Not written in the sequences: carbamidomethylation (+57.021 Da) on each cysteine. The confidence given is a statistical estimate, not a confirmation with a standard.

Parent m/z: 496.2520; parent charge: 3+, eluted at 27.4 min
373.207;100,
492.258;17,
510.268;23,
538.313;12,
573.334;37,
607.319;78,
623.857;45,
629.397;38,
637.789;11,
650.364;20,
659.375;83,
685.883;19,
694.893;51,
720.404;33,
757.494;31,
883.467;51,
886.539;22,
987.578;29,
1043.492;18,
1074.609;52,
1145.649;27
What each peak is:
  373.207 y3
  492.258 y4-H2O
  510.268 y4
  607.319 y5
  637.789 y11++
  720.404 y6
  883.467 y7
  1043.492 y8
Match: LVSGSCYLPHPEK (0.99)
Molecular formula: C66H103N17O20S
Calculated monoisotopic mass: 1485.7286 Da
Error: +3.7 ppm
Share of listed intensity explained: 42%
Bonds covered: 7 of 12
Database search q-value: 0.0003
Protein match: Probable protein phosphatase 2C 80 (At5g66720, Q9LVQ8)
Position in protein: 170-182
Species: Arabidopsis thaliana
Observed mass: 1485.734 Da
Order not fixed by the main ion series: L1-V2, S3-S5, P11-K13
Apparently also in the isolation window: VAATASTEKLELVR/3 at m/z 496.62, with y5 629.397, y6 757.494, y7 886.539, y8 987.578, y9 1074.609, y10 1145.649

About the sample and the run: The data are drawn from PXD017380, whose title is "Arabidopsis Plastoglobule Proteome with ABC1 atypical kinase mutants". In terms of species, the sample is from Arabidopsis thaliana. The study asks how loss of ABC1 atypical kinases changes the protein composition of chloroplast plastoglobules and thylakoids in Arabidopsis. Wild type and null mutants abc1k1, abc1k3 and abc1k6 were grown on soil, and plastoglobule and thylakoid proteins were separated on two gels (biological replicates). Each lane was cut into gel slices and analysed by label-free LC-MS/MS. Sample details: strain: Col-0; time: 2.5 weeks growth; medium: soil, 16 hour photoperiod. Cleaved with trypsin. MS instrument: Q Exactive.